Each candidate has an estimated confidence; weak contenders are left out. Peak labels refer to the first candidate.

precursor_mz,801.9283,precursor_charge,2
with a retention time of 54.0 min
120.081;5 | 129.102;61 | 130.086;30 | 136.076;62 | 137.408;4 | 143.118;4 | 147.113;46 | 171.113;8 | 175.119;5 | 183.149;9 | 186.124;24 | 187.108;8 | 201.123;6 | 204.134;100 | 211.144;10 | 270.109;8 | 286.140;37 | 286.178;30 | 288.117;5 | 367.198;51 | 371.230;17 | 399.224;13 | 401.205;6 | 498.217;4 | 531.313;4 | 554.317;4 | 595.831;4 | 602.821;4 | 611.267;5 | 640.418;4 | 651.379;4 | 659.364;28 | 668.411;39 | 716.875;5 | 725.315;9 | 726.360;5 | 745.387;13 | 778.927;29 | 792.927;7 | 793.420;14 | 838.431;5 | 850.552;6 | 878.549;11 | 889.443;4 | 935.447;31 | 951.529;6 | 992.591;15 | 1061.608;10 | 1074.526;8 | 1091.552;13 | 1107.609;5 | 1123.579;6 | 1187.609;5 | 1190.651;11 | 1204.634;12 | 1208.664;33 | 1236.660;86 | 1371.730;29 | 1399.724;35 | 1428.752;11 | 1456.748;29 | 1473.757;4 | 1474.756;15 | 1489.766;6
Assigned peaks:
y(1) +K 147.113
y(2) +G 204.134
y(3) +Y 367.198
y(5) +S(+27.99)E 611.267
y(6) +N 725.315
y(8) +PL 935.447
y(9) +R 1091.552
y(10) +L 1204.634
y(10)++ 602.821
y(11)++ +I 659.364
y(12)++ +D 716.875
y(13) +G 1489.766
y(13)++ 745.387
b(2) +LG 171.113
b(3) +D 286.140
b(4) +I 399.224
b(6) +LR 668.411
b(8) +PL 878.549
b(9) +N 992.591
b(10) +S(+27.99) 1107.609
b(10)++ 554.317
b(11) +E 1236.660
b(12) +Y 1399.724
b(13) +G 1456.748
y(1)-H2O 129.102
y(1)-NH3 130.086
y(2)-H2O 186.124
y(2)-NH3 187.108
y(9)-NH3 1074.526
y(10)-NH3 1187.609
b(6)-NH3 651.379
a(2) 143.118
a(4) 371.230
a(6) 640.418
a(8) 850.552
a(11) 1208.664
a(12) 1371.730
a(13) 1428.752
parent-H2O++ 792.927
parent-NH3++ 793.420
int(PL-CO) 183.149
int(PL) 211.144
imm Y 136.076
Rank 1: LGDILRPLNS(+27.99)EYGK
Certainty: probable
Precursor error: +0.5 ppm
Bonds covered: 12 of 13
Measured neutral mass: 1601.842 Da

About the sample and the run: Conditions of this sample: organism: Undaria pinnatifida; medium: Provasoli enriched seawater; extract: acid-extracted histones, in-gel trypsin digest; method: Orbitrap Astral, data-dependent acquisition. Proteolysis was carried out with trypsin. Peptides were fragmented with HCD.